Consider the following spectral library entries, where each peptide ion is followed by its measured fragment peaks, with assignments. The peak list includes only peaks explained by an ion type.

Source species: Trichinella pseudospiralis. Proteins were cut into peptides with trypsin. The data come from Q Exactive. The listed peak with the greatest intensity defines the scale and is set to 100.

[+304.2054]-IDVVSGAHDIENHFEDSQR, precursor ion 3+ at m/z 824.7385
110.071 | 100 immonium H
175.119 | 28 y1
253.092 | 22 int. HD
390.209 | 50 y3
418.291 | 35 b1
505.235 | 13 y4
533.319 | 48 b2
599.819 | 46 b9++
632.389 | 24 b3
634.277 | 13 y5
731.456 | 12 b4
781.347 | 25 y6
871.383 | 9 y15++
875.507 | 12 b6
918.400 | 16 y7
946.545 | 17 b7
1032.446 | 16 y8
1161.483 | 16 y9
1274.574 | 14 y10
1389.601 | 14 y11
Probability: 99%